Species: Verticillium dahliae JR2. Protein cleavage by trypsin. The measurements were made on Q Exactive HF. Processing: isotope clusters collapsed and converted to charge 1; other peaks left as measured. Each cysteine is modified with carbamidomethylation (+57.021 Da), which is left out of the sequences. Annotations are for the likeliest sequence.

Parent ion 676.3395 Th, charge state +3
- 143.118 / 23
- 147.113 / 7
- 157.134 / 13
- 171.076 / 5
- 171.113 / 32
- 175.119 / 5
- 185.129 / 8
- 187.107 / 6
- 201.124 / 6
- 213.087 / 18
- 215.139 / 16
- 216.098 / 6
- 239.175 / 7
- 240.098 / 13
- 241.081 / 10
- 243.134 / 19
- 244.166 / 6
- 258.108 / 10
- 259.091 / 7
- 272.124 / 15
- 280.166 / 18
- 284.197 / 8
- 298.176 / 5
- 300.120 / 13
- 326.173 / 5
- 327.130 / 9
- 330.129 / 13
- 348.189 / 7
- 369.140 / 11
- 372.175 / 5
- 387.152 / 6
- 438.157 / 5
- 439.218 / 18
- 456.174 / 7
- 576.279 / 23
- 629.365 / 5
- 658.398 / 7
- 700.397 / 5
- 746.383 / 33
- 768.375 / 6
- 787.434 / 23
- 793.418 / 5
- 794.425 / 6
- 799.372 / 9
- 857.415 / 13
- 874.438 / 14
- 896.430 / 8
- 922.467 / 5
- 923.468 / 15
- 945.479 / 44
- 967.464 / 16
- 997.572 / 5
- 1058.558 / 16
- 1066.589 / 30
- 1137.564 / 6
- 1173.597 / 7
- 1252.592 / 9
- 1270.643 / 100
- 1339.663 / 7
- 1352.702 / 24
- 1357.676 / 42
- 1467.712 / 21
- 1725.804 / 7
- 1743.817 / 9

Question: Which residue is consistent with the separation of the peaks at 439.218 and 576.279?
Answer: The spacing comes out at 137.061. That corresponds to histidine (H), residue mass 137.059.

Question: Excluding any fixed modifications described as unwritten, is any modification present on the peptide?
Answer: No, there is none to report.

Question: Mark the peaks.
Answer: 147.113: y1; 439.218: y3; 576.279: y4; 746.383: y6; 874.438: y7; 945.479: y8; 1058.558: y9; 1173.597: y10; 1270.643: y11; 1357.676: y12; 1743.817: y15; 171.113: b2; 284.197: b3; 857.415: y7-NH3; 1339.663: y12-H2O; 1467.712: y13-H2O; 799.372: y14-NH3^2+; 1725.804: y15-H2O; 143.118: a2; 157.134: internal-AI-CO; 185.129: internal-AI; 213.087: internal-PD; 215.139: internal-IE-CO; 216.098: internal-QS; 240.098: internal-EQ-H2O; 241.081: internal-EE-H2O; 243.134: internal-IE; 258.108: internal-EQ; 259.091: internal-EE; 300.120: internal-SPD; 326.173: internal-PDI; 369.140: internal-EEQ-H2O; 372.175: internal-IEE; 387.152: internal-EEQ

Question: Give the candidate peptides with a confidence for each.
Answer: VAIEEQSPDIAQGLHYEK - secure, 99%